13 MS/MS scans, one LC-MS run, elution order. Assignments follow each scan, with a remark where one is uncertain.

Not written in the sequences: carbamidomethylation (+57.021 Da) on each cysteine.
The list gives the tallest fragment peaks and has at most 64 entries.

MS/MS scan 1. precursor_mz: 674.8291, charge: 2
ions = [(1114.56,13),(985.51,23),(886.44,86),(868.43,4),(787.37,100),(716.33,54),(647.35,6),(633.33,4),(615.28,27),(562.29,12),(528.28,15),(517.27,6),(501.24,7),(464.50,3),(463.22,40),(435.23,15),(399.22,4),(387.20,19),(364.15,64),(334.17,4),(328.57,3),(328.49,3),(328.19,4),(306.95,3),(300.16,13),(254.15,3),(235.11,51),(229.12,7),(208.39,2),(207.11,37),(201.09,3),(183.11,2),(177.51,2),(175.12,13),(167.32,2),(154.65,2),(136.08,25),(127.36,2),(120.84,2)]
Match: YAEVVATNNPDR
Est. probability: 99%
Calculated mass: 1347.6419 Da
Annotated peaks: 136.08: Y immonium, 175.12: y(1), 201.09: int AE, 207.11: a(2), 229.12: int EV, 235.11: b(2), 300.16: int AEV, 328.19: int EVV, 364.15: b(3), 387.20: y(3), 399.22: int AEVV, 435.23: a(4), 463.22: b(4), 501.24: y(4), 562.29: b(5), 615.28: y(5), 633.33: b(6), 716.33: y(6), 787.37: y(7), 868.43: y(8)-H2O, 886.44: y(8), 985.51: y(9), 1114.56: y(10)

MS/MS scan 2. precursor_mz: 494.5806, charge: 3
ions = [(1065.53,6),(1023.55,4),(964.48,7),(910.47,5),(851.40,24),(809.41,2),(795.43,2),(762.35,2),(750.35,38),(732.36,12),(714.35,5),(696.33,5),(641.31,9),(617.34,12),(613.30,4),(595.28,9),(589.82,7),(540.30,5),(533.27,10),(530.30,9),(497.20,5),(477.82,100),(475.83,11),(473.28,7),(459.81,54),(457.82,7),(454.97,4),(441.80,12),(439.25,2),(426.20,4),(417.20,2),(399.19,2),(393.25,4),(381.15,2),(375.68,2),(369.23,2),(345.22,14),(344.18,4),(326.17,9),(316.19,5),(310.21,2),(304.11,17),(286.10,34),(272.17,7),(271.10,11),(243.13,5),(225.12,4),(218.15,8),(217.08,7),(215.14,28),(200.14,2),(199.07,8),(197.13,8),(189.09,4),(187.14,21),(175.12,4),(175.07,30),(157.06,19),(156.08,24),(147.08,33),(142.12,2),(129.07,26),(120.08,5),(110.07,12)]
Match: SSELTLTPRPEDH
Est. probability: 99%
Calculated mass: 1480.7158 Da
Annotated peaks: 110.07: H immonium, 147.08: a(2), 156.08: y(1), 157.06: b(2)-H2O, 175.07: b(2), 271.10: y(2), 286.10: b(3)-H2O, 304.11: b(3), 316.19: int TLT, 326.17: int ELT-H2O, 344.18: int ELT, 375.68: y(6)++, 399.19: b(4)-H2O, 417.20: b(4), 426.20: y(7)++, 497.20: y(4), 533.27: y(9)++, 589.82: y(10)++, 595.28: int PRPED, 750.35: y(6), 851.40: y(7), 964.48: y(8), 1065.53: y(9)

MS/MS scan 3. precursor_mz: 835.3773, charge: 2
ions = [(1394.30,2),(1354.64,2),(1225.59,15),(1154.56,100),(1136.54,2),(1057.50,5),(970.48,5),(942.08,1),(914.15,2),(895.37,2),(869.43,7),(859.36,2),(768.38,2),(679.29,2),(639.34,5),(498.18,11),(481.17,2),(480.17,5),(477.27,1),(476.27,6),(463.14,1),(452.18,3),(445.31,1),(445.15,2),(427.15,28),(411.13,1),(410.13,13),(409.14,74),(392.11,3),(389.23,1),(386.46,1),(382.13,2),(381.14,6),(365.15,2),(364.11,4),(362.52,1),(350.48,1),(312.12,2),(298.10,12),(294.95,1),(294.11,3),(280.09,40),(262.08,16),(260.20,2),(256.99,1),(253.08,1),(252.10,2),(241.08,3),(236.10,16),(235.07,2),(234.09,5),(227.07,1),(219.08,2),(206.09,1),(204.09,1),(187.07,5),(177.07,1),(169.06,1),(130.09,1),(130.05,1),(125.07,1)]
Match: ADQ(deam)EAPSTTEYSEIK
Est. probability: 99%
Calculated mass: 1668.7366 Da
Annotated peaks: 130.09: y(1)-NH3, 169.06: b(2)-H2O, 187.07: b(2), 260.20: y(2), 298.10: b(3)-H2O, 427.15: b(4)-H2O, 445.15: b(4), 476.27: y(4), 498.18: b(5)-H2O, 639.34: y(5), 679.29: int PSTTEY, 768.38: y(6), 869.43: y(7), 970.48: y(8), 1057.50: y(9), 1136.54: y(10)-H2O, 1154.56: y(10), 1225.59: y(11), 1354.64: y(12)

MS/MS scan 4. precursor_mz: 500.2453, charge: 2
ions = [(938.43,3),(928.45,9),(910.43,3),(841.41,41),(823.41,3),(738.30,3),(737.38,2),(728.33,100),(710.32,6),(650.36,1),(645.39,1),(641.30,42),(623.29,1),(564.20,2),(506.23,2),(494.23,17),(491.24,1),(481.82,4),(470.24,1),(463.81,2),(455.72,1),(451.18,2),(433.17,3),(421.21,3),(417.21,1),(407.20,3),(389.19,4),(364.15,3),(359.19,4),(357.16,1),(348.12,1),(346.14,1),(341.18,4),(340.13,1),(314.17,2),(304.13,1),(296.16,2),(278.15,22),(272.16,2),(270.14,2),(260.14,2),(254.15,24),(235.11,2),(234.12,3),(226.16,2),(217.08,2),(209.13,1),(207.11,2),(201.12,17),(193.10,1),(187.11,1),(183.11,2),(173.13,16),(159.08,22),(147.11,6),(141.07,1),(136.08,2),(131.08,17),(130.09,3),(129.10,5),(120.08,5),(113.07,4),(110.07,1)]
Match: ASLSFSEMK
Est. probability: 99%
Calculated mass: 998.4743 Da
Annotated peaks: 120.08: F immonium, 129.10: y(1)-H2O, 130.09: y(1)-NH3, 131.08: a(2), 141.07: b(2)-H2O, 147.11: y(1), 159.08: b(2), 173.13: int SL-CO, 183.11: int SL-H2O, 201.12: int SL, 207.11: int SF-CO, 217.08: int SE, 235.11: int SF, 254.15: b(3)-H2O, 260.14: y(2)-H2O, 272.16: b(3), 278.15: y(2), 341.18: b(4)-H2O, 346.14: int FSE-H2O, 348.12: int SEM, 359.19: b(4), 364.15: int FSE, 389.19: y(3)-H2O, 407.20: y(3), 421.21: y(7)++, 451.18: int SFSE, 455.72: y(8)-H2O++, 491.24: precursor-H2O++, 494.23: y(4), 623.29: y(5)-H2O, 641.30: y(5), 710.32: y(6)-H2O, 728.33: y(6), 823.41: y(7)-H2O, 841.41: y(7), 910.43: y(8)-H2O, 928.45: y(8)

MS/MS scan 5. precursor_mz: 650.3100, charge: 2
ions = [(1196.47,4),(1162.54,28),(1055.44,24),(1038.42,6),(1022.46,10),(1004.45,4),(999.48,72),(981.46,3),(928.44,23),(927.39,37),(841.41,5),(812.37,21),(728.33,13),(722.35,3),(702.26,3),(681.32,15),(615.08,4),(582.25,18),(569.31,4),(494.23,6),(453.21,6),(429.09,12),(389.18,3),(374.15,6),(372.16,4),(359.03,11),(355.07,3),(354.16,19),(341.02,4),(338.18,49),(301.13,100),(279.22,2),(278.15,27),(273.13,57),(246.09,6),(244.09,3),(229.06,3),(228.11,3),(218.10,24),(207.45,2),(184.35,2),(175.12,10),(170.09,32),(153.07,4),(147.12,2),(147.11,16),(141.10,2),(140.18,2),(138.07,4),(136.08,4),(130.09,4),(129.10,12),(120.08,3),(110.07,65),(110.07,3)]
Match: HYASLSFSEMK
Est. probability: 99%
Calculated mass: 1298.5965 Da
Annotated peaks: 110.07: H immonium, 120.08: F immonium, 129.10: y(1)-H2O, 130.09: y(1)-NH3, 136.08: Y immonium, 147.11: y(1), 273.13: a(2), 278.15: y(2), 301.13: b(2), 354.16: b(3)-H2O, 372.16: b(3), 389.18: y(3)-H2O, 494.23: y(4), 728.33: y(6), 841.41: y(7), 928.44: y(8), 981.46: y(9)-H2O, 999.48: y(9), 1004.45: b(9)-H2O, 1022.46: b(9), 1162.54: y(10)

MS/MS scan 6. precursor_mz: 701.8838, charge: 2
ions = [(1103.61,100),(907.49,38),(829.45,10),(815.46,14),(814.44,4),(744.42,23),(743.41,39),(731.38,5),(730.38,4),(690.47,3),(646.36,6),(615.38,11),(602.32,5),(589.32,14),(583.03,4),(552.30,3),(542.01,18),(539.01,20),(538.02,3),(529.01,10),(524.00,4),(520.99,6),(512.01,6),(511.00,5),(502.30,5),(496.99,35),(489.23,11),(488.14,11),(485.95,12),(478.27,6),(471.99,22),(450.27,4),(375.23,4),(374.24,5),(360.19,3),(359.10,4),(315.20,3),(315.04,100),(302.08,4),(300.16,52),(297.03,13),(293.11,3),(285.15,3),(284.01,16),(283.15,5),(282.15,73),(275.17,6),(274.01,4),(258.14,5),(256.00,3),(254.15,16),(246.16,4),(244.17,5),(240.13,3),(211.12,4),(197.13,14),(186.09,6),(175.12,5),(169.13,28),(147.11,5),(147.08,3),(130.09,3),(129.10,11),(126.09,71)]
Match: EK(ac)PVYELQVQK
Est. probability: 50%
Other candidates: (ac)-EKPVYELQVQK [50%]
Localization is not certain.
Annotated peaks, assuming the first: 126.09: K(ac)-NH3 immonium, 129.10: y(1)-H2O, 130.09: y(1)-NH3, 147.11: y(1), 258.14: y(2)-NH3, 275.17: y(2), 282.15: b(2)-H2O, 300.16: b(2), 360.19: int PVY, 374.24: y(3), 478.27: b(4)-H2O, 489.23: int PVYE, 502.30: y(4), 552.30: y(9)++, 615.38: y(5), 730.38: int PVYELQ, 744.42: y(6), 907.49: y(7), 1103.61: y(9)

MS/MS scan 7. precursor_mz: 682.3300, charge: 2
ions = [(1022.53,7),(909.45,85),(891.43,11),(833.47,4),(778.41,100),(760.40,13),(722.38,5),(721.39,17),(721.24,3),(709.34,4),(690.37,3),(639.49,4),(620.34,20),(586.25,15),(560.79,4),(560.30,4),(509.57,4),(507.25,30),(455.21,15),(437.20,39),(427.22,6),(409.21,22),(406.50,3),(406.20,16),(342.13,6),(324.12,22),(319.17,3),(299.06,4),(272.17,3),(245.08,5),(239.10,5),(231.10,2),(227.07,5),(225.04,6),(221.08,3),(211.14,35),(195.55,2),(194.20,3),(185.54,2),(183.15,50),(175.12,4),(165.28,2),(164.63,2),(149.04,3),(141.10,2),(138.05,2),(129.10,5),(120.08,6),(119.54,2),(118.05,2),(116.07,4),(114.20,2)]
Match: EDPIMGTITSGSR
Est. probability: 99%
Calculated mass: 1362.6449 Da
Annotated peaks: 175.12: y(1), 183.15: int PI-CO, 211.14: int PI, 227.07: b(2)-H2O, 245.08: b(2), 319.17: y(3), 324.12: b(3)-H2O, 342.13: b(3), 406.20: y(4), 427.22: a(4), 437.20: b(4)-H2O, 455.21: b(4), 507.25: y(5), 560.30: y(11)++, 586.25: b(5), 620.34: y(6), 721.39: y(7), 760.40: y(8)-H2O, 778.41: y(8), 891.43: y(9)-H2O, 909.45: y(9), 1022.53: y(10)

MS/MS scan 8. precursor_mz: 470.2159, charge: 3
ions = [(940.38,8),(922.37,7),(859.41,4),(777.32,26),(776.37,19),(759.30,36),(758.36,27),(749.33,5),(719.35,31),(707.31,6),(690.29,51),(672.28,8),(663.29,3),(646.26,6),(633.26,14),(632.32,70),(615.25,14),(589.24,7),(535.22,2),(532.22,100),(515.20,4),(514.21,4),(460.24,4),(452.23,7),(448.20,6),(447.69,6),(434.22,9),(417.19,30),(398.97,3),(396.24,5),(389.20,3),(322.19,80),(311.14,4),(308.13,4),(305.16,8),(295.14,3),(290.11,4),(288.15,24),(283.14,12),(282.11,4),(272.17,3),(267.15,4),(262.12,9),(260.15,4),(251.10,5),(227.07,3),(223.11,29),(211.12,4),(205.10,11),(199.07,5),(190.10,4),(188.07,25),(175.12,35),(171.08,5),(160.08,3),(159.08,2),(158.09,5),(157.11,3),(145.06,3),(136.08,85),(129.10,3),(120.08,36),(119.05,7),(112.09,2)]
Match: RMEDTGSYFFR
Est. probability: 99%
Calculated mass: 1407.6241 Da
Annotated peaks: 112.09: R-NH3 immonium, 120.08: F immonium, 136.08: Y immonium, 145.06: int GS, 157.11: y(1)-H2O, 158.09: y(1)-NH3, 159.08: int TG, 175.12: y(1), 223.11: int SY-CO, 251.10: int SY, 260.15: a(2), 267.15: int FF-CO, 283.14: int YF-CO, 288.15: b(2), 295.14: int FF, 305.16: y(2)-NH3, 308.13: b(5)-H2O++, 311.14: int YF, 322.19: y(2), 389.20: a(3), 417.19: b(3), 452.23: y(3)-NH3, 514.21: b(4)-H2O, 515.20: b(4)-NH3, 532.22: b(4), 615.25: b(5)-H2O, 632.32: y(4), 672.28: b(6)-H2O, 690.29: b(6), 719.35: y(5), 749.33: a(7), 758.36: y(6)-H2O, 759.30: b(7)-H2O, 776.37: y(6), 777.32: b(7), 859.41: y(7)-H2O, 922.37: b(8)-H2O, 940.38: b(8)

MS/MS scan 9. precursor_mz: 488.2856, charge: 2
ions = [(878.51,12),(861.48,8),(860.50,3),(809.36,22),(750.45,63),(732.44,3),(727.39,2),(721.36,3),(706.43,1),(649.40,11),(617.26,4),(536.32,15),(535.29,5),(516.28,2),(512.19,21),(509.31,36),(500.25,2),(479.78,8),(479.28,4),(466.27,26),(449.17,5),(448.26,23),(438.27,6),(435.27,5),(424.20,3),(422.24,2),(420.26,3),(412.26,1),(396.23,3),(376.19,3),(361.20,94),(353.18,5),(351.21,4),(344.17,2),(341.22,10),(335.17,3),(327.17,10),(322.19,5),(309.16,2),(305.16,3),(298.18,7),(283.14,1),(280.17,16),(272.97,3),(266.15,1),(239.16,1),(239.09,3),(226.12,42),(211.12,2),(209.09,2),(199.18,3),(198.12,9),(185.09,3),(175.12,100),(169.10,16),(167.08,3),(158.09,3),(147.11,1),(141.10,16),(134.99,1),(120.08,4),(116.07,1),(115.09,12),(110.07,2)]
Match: PQTITIFR
Est. probability: 99%
Calculated mass: 974.5549 Da
Annotated peaks: 120.08: F immonium, 158.09: y(1)-NH3, 175.12: y(1), 198.12: a(2), 209.09: b(2)-NH3, 226.12: b(2), 305.16: y(2)-NH3, 309.16: b(3)-H2O, 322.19: y(2), 327.17: b(3), 422.24: b(4)-H2O, 435.27: y(3), 479.28: precursor-H2O++, 479.78: precursor-NH3++, 536.32: y(4), 649.40: y(5), 732.44: y(6)-H2O, 750.45: y(6), 860.50: y(7)-H2O, 861.48: y(7)-NH3, 878.51: y(7)

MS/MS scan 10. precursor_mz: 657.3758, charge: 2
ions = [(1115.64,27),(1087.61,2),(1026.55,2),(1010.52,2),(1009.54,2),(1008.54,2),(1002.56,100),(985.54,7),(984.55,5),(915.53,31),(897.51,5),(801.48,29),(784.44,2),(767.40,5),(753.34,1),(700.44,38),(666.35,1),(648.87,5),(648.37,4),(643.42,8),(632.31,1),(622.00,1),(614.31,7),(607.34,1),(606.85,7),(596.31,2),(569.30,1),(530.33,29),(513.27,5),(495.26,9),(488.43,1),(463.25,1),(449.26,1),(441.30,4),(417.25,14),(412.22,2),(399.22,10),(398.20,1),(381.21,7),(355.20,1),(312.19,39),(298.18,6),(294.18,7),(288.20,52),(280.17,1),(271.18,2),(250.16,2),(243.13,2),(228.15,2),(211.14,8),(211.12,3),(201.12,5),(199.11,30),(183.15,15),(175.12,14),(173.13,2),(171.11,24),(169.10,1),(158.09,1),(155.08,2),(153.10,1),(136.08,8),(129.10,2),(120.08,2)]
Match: TPISNTGILELR
Est. probability: 99%
Calculated mass: 1312.7351 Da
Annotated peaks: 158.09: y(1)-NH3, 171.11: a(2), 173.13: int IS-CO, 175.12: y(1), 183.15: int PI-CO, 199.11: b(2), 201.12: int IS, 211.14: int PI, 243.13: int LE, 271.18: y(2)-NH3, 280.17: int PIS-H2O, 288.20: y(2), 294.18: b(3)-H2O, 298.18: int PIS, 312.19: b(3), 381.21: b(4)-H2O, 399.22: b(4), 412.22: int PISN, 417.25: y(3), 449.26: y(8)-H2O++, 495.26: b(5)-H2O, 513.27: b(5), 530.33: y(4), 596.31: b(6)-H2O, 606.85: y(11)++, 614.31: b(6), 643.42: y(5), 648.37: precursor-H2O++, 648.87: precursor-H2O++ isotope, 700.44: y(6), 767.40: b(8)-NH3, 801.48: y(7), 915.53: y(8), 984.55: y(9)-H2O, 985.54: y(9)-NH3, 1002.56: y(9), 1008.54: b(10)-H2O, 1009.54: b(10)-H2O isotope, 1026.55: b(10), 1115.64: y(10)

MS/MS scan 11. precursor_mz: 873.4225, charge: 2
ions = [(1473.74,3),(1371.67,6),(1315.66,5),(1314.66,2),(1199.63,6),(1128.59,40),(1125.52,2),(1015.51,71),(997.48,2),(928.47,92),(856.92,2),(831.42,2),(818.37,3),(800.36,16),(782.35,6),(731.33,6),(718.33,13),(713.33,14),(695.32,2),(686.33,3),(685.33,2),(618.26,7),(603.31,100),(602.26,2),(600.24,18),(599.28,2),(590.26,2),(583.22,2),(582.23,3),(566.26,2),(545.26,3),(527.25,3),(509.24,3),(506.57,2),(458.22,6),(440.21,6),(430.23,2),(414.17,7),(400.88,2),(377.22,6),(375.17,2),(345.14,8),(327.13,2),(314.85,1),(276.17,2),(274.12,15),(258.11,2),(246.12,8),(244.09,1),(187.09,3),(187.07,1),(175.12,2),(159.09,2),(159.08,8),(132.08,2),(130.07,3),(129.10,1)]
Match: SWTGN(deam)ALSPLDPETTR
Est. probability: 99%
Calculated mass: 1744.8268 Da
Annotated peaks: 159.08: int TG, 159.09: W immonium, 175.12: y(1), 187.07: int N(deam)A, 244.09: int GN(deam)A, 246.12: a(2), 274.12: b(2), 276.17: y(2), 345.14: int TGN(deam)A, 375.17: b(3), 377.22: y(3), 414.17: b(4)-H2O, 590.26: a(6), 600.24: b(6)-H2O, 603.31: y(5), 618.26: b(6), 686.33: y(13)++, 713.33: b(7)-H2O, 718.33: y(6), 731.33: b(7), 800.36: b(8)-H2O, 818.37: b(8), 831.42: y(7), 928.47: y(8), 1015.51: y(9), 1125.52: b(11)-H2O, 1128.59: y(10), 1199.63: y(11), 1314.66: y(12), 1371.67: y(13)

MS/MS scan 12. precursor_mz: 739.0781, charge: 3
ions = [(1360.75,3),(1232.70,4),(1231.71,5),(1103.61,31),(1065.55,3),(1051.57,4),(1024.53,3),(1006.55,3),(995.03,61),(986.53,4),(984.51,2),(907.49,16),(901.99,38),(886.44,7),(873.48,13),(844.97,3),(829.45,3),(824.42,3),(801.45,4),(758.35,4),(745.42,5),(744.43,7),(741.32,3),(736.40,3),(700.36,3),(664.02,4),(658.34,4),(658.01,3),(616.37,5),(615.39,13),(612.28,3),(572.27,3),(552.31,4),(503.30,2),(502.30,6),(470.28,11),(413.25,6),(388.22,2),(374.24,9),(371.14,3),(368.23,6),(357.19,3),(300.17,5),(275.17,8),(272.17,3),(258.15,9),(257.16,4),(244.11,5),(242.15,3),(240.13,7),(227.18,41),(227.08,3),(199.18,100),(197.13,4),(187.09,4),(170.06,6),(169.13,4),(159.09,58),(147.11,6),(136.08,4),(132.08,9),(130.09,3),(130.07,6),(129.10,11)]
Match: LLWGGSLQEKPVYELQVQK
Est. probability: 99%
Calculated mass: 2214.2049 Da
Annotated peaks: 129.10: y(1)-H2O, 130.09: y(1)-NH3, 136.08: Y immonium, 147.11: y(1), 159.09: W immonium, 169.13: int PV-CO, 197.13: int PV, 199.18: a(2), 227.18: b(2), 242.15: int LQ, 244.11: int WG, 257.16: y(2)-H2O, 258.15: y(2)-NH3, 272.17: int LW-CO, 275.17: y(2), 300.17: int LW, 357.19: int LWG, 374.24: y(3), 413.25: b(3), 470.28: b(4), 502.30: y(4), 552.31: y(9)++, 615.39: y(5), 736.40: b(13)++, 744.43: y(6), 801.45: y(13)++, 844.97: y(14)++, 873.48: y(15)++, 901.99: y(16)++, 907.49: y(7), 984.51: b(9), 986.53: y(17)-NH3++, 995.03: y(17)++, 1006.55: y(8), 1051.57: y(18)++, 1103.61: y(9), 1231.71: y(10), 1360.75: y(11)

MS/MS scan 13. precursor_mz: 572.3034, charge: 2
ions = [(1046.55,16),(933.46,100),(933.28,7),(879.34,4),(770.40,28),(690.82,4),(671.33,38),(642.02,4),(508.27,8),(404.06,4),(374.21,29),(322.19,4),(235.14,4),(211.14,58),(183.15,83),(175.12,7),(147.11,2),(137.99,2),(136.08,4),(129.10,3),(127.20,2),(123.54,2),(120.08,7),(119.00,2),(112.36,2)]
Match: PLYVYWFR
Est. probability: 99%
Calculated mass: 1142.5913 Da
Annotated peaks: 120.08: F immonium, 136.08: Y immonium, 175.12: y(1), 183.15: a(2), 211.14: b(2), 322.19: y(2), 374.21: b(3), 508.27: y(3), 671.33: y(4), 770.40: y(5), 933.46: y(6), 1046.55: y(7)

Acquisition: Source species: Homo sapiens. MS/MS fragmentation: HCD.